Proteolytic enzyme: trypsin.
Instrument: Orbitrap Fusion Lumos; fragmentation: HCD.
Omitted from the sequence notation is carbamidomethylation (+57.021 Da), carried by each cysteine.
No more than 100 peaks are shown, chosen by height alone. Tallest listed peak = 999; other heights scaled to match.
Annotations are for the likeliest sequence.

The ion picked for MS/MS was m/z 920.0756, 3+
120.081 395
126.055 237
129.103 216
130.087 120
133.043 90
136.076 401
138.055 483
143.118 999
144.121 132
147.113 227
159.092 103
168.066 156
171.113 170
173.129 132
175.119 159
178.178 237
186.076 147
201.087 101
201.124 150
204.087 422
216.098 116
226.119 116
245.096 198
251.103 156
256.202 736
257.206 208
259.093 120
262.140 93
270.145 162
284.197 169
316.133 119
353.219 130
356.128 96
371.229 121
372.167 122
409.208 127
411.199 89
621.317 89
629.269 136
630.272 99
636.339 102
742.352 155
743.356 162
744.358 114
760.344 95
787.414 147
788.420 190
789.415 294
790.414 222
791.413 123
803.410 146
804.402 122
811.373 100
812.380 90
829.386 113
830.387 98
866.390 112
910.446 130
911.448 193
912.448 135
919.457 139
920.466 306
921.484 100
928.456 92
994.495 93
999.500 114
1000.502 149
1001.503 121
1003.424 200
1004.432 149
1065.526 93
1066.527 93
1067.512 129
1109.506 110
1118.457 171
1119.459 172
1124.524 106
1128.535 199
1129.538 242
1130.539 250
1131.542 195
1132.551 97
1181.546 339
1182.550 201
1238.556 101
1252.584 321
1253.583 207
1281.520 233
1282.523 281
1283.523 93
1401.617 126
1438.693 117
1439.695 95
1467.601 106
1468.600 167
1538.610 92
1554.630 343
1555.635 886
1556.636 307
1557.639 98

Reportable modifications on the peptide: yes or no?
Yes. Modification(s): oxidation on M5.

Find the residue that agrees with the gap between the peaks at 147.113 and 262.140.
The separation is 115.027, consistent with aspartate (D) at residue mass 115.027.

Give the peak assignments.
147.113 = y1 +K; 262.140 = y2 +D; 409.208 = y3 +F; 636.339 = y5 +VQ; 866.390 = y7 +DD; 1109.506 = y9 +DK; 1238.556 = y10 +E; 1401.617 = y11 +Y; 171.113 = b2 +GL; 129.103 = y1-H2O; 130.087 = y1-NH3; 743.356 = b7-H2O; 143.118 = a2; 316.133 = PM[Oxidation]A internal; 120.081 = imm. F; 136.076 = imm. Y; 144.121 = a2 isotope; 744.358 = b7-H2O isotope

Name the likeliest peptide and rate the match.
GLQPM[Oxidation]AFNDGFYYEDKDDVQFDK
Estimated confidence: 0.99
Lower-ranked matches: none found

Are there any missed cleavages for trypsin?
1; cleavage was missed after K16.

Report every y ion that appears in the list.
y1, y2, y3, y5, y7, y9, y10 and y11.

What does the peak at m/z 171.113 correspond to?
mz=171.113; ion=b2; description=the first 2 residues (GL), charge 1+

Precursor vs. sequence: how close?
The m/z calculates to 920.0708, so the error is +5.3 ppm.